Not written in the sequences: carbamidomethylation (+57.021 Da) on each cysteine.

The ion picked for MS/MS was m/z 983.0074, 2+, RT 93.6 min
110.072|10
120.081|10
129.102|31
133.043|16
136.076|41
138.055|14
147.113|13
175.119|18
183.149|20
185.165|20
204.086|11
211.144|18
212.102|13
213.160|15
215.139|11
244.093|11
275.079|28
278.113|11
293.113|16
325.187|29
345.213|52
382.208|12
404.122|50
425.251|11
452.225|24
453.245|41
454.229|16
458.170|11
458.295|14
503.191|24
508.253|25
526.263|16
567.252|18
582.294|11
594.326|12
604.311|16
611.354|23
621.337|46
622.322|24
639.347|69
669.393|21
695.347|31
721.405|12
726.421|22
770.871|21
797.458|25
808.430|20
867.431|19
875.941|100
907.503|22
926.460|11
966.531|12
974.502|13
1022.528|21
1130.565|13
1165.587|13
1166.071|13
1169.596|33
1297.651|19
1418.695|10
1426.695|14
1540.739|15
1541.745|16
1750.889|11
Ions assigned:
y1 +R: 175.119
y3 +NY: 452.225
y4 +D: 567.252
y5 +K: 695.347
y6 +I: 808.430
y7 +V: 907.503
y8 +D: 1022.528
y9 +F: 1169.596
y10 +Q: 1297.651
y11 +E: 1426.695
y12 +N: 1540.739
y12++: 770.871
y14 +PL: 1750.889
y14++: 875.941
y15++ +T: 926.460
b2 +LT: 215.139
y14-NH3++: 867.431
precursor-NH3++: 974.502
internal PLN: 325.187
internal PLNE: 454.229
F immonium: 120.081
Y immonium: 136.076
y12 iso1: 1541.745
Candidates:
  LTPLNEQFDVIKDNYR - 0.99
Monoisotopic mass: 1964.0003 Da; Intensity explained: 39%; Bonds covered: 13 of 15; From protein: GH18 domain-containing protein (GEV33_010561, A0A8J6HD61); Organism: Tenebrio molitor; Order taken from the database: P3-L4, N14-Y15

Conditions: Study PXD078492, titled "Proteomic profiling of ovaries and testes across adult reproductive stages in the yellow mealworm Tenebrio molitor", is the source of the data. In terms of species, the sample is from Tenebrio molitor. Conditions of this sample: material: ovary; time: 1 days post-eclosion. Digestion enzyme: trypsin. Recorded with HCD fragmentation (instrument: Q Exactive HF).